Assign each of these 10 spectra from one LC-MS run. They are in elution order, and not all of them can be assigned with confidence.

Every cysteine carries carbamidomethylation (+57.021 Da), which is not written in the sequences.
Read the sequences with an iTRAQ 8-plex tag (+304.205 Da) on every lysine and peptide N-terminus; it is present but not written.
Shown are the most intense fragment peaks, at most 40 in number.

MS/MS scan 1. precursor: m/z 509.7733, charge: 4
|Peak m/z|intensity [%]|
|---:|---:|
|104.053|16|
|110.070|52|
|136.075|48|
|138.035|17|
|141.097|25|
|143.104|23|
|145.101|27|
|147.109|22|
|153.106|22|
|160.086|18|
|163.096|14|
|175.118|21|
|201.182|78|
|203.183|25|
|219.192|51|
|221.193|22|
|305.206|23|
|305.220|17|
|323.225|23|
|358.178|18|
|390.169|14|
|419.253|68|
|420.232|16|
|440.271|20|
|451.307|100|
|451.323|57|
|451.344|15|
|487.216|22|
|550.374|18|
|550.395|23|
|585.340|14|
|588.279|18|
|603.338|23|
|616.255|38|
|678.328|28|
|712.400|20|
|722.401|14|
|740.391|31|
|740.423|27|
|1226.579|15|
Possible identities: {"NPSHPPYEEMVK": 0.99}
Chemical formula: C77[13C]14H142N22[15N]2O26S | Explained intensity: 41%
Matched peaks: 104.053 imm M; 110.070 imm H; 136.075 imm Y; 358.178 int PPY; 419.253 b(1)+; 451.323 y(1)+; 487.216 int PPYE; 550.395 y(2)+; 585.340 b(3)-H2O+; 603.338 b(3)+; 616.255 int PPYEE; 678.328 b(9)++; 712.400 a(4)+; 722.401 b(4)-H2O+; 740.391 b(4)+

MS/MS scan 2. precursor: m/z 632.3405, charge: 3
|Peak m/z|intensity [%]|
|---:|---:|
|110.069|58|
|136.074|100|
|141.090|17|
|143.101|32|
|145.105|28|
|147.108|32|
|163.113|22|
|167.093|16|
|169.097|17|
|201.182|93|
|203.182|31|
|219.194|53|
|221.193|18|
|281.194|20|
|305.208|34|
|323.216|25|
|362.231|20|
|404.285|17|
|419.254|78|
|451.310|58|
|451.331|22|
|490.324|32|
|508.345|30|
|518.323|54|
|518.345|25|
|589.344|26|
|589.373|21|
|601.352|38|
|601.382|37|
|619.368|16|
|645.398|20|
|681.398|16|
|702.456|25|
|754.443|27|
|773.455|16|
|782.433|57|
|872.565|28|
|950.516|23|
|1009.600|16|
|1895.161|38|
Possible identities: {"GGVTYPAYTDDK": 0.99}
Chemical formula: C71[13C]14H131N19[15N]2O27 | Explained intensity: 38% | Protein: Glucose-6-phosphate 1-dehydrogenase (Ahy_A04g017237, A0A445DAE4) | Organism: Arachis hypogaea
Matched peaks: 136.074 imm Y; 305.208 whole tag; 362.231 b(1)+; 419.254 b(2)+; 451.310 y(1)+; 490.324 a(3)+; 518.323 b(3)+; 601.352 b(4)-H2O+; 619.368 b(4)+; 782.433 b(5)+; 950.516 b(7)+

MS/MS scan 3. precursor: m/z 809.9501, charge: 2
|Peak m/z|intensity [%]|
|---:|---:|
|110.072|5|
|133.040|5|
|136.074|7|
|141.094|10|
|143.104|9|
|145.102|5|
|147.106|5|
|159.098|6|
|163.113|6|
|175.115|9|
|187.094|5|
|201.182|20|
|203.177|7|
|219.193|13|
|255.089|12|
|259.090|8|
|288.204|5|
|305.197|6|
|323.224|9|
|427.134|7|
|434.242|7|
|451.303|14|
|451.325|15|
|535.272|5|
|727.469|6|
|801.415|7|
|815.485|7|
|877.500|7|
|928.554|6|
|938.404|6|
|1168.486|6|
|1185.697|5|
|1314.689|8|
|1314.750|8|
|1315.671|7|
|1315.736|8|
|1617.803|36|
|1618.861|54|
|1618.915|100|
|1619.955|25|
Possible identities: {"EQEIATQNIIR": 0.90}
Chemical formula: C62[13C]7H119N20[15N]O23 | Explained intensity: 25%
Matched peaks: 288.204 y(2)+; 815.485 y(7)+; 928.554 y(8)+; 1314.689 b(9)-NH3+; 1618.915 prec+

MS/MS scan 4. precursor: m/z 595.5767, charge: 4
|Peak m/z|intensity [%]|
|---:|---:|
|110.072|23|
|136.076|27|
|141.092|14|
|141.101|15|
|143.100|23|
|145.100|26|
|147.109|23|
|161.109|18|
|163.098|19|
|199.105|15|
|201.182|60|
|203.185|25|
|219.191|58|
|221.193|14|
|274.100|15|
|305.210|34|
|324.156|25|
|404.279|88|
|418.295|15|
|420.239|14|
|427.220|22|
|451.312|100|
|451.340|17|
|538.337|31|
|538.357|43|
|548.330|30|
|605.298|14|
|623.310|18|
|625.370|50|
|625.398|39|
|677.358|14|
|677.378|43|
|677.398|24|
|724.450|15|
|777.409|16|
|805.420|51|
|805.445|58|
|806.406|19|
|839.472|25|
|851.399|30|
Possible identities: {"VSGEQPPETPTIDVSSK": 0.99}
Chemical formula: C89[13C]14H171N25[15N]2O36 | Explained intensity: 46% | Protein: UDP-glucuronate decarboxylase (Ahy_A03g016988, A0A445E4X9) | Organism: Arachis hypogaea
Matched peaks: 274.100 int SGE; 305.210 whole tag; 324.156 int PPE; 404.279 b(1)+; 420.239 y(5)++; 427.220 int PTID; 451.312 y(1)+; 538.357 y(2)+; 548.330 b(3)+; 625.370 y(3)+; 677.378 b(4)+; 724.450 y(4)+; 805.445 b(5)+; 839.472 y(5)+

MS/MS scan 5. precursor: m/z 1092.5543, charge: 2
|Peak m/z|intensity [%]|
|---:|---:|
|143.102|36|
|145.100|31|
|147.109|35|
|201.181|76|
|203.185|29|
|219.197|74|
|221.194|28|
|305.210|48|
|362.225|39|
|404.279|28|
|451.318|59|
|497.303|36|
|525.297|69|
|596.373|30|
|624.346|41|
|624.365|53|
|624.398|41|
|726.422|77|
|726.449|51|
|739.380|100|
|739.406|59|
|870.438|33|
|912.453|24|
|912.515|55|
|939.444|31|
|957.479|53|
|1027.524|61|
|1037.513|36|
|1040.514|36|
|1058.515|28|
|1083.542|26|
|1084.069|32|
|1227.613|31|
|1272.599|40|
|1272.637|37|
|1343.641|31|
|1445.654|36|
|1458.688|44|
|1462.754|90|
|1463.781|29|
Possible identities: {"GYVDMSTVDADTSSK": 0.99}
Chemical formula: C78[13C]14H150N22[15N]2O34S | Explained intensity: 47% | Protein: Glyoxylate/succinic semialdehyde reductase (Ahy_A02g009788, A0A445EID0) | Organism: Arachis hypogaea
Matched peaks: 451.318 y(1)+; 497.303 a(2)+; 525.297 b(2)+; 596.373 a(3)+; 624.365 b(3)+; 726.422 y(4)+; 739.380 b(4)+; 870.438 b(5)+; 939.444 b(6)-H2O+; 957.479 b(6)+; 1027.524 y(7)+; 1040.514 b(7)-H2O+; 1058.515 b(7)+; 1083.542 prec-H2O++; 1227.613 y(9)+; 1272.599 b(9)+; 1343.641 b(10)+; 1458.688 b(11)+

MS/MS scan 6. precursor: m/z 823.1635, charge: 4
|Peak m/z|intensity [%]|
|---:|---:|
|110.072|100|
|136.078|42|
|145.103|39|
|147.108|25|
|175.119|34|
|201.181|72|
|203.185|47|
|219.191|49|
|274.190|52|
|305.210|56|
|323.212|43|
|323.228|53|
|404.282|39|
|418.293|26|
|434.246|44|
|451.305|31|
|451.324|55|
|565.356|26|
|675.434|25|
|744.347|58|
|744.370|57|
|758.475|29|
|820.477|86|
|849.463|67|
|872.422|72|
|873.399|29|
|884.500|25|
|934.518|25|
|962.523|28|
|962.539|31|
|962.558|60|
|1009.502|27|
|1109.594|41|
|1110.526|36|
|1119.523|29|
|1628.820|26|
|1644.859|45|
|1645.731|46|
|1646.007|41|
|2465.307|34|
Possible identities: {"EITGSGIFVGEGESDASEAGSANPSANK": 0.90}
Chemical formula: C124[13C]14H221N37[15N]2O53 | Explained intensity: 21%
Matched peaks: 305.210 whole tag; 434.246 b(1)+; 565.356 y(2)+; 820.477 y(5)+; 849.463 b(6)+; 934.518 y(6)+; 962.539 b(7)+; 1109.594 b(8)+

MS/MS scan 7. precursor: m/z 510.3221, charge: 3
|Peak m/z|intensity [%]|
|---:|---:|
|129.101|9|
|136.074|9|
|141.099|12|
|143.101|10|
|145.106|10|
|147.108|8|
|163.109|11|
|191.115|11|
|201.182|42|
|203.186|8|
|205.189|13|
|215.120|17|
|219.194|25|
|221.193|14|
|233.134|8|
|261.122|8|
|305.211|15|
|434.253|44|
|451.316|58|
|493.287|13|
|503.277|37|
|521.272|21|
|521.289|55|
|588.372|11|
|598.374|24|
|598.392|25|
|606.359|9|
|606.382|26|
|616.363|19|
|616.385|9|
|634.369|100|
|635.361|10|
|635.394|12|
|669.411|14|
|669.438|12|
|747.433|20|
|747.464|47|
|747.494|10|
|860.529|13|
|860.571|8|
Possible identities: {"ESLLLAFK": 0.99}
Chemical formula: C58[13C]14H121N15[15N]2O18 | Explained intensity: 56%
Matched peaks: 305.211 whole tag; 434.253 b(1)+; 451.316 y(1)+; 493.287 a(2)+; 503.277 b(2)-H2O+; 521.289 b(2)+; 598.392 y(2)+; 606.382 a(3)+; 616.363 b(3)-H2O+; 634.369 b(3)+; 669.411 y(3)+; 747.464 b(4)+; 860.529 b(5)+

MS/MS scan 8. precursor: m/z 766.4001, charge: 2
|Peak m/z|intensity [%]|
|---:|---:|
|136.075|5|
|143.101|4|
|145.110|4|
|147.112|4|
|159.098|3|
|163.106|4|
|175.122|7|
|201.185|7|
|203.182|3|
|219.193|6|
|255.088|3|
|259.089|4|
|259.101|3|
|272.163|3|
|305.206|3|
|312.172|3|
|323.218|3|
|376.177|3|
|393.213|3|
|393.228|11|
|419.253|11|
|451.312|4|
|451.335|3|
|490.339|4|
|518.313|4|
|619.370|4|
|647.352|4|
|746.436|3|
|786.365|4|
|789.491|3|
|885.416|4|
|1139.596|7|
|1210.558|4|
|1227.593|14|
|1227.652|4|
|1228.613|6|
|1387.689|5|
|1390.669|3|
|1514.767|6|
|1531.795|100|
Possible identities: {"NVEVFMDAFR": 0.99}
Chemical formula: C62[13C]7H106N17[15N]O19S | Explained intensity: 52%
Matched peaks: 175.122 y(1)+; 393.228 y(3)+; 419.253 b(1)+; 490.339 a(2)+; 619.370 a(3)+; 746.436 b(4)+; 786.365 y(6)+; 885.416 y(7)+; 1531.795 prec+

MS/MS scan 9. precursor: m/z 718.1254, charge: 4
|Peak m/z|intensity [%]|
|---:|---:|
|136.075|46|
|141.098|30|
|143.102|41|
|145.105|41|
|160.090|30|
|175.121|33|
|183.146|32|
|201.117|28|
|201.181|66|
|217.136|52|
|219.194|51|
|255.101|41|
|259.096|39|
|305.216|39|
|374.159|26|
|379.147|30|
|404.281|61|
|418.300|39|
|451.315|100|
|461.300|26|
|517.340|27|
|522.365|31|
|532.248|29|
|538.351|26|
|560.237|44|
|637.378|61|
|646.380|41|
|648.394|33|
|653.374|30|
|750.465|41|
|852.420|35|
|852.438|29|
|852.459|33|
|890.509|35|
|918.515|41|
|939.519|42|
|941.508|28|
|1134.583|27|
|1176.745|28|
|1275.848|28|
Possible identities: {"VNQM[Oxidation]IEDAEPFEGEPLLDAK": 0.75, "VNQMIEDAEP[Oxidation]FEGEPLLDAK": 0.05, "VNQMIEDAEPFEGEP[Oxidation]LLDAK": 0.05}
Positional isomers that this scan does not fully resolve.
Matched peaks (top candidate): 404.281 b(1)+; 451.315 y(1)+; 560.237 int PFEGE; 637.378 y(3)+; 646.380 b(3)+; 750.465 y(4)+

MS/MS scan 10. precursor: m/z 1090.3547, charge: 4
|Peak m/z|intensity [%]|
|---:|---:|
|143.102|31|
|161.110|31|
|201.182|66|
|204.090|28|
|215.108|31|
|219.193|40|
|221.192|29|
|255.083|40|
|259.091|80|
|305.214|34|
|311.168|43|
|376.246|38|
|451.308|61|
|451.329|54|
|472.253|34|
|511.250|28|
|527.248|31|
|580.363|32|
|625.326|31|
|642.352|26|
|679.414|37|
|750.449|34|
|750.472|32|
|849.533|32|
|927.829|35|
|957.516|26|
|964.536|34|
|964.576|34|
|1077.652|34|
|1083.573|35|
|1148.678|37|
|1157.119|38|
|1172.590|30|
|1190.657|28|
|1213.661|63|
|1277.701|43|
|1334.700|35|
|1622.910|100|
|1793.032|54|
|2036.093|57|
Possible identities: {"AVTDIVDGDKPTSEEFLQNLSAVTAALDVAVEK": 0.90}
Chemical formula: C171[13C]21H317N46[15N]3O64 | Explained intensity: 38%
Matched peaks: 305.214 whole tag; 376.246 b(1)+; 580.363 y(2)+; 750.472 y(4)+; 849.533 y(5)+; 964.576 y(6)+; 1077.652 y(7)+; 1083.573 b(15)++; 1148.678 y(8)+; 1157.119 b(16)++; 1172.590 b(9)-H2O+; 1213.661 b(17)++; 1277.701 b(18)++; 1334.700 b(19)++; 1622.910 b(10)+

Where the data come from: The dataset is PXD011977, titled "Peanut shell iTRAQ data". The sample under study is from Arachis hypogaea. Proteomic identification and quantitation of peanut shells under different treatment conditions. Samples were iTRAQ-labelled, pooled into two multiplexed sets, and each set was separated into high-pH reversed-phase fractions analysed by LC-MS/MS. Experimental condition: run type: fraction series; material: shell; extract: high-pH reversed-phase peptide fraction; itraq channels: mixed treatment conditions. Proteolysis was carried out with trypsin. MS used: TripleTOF 5600.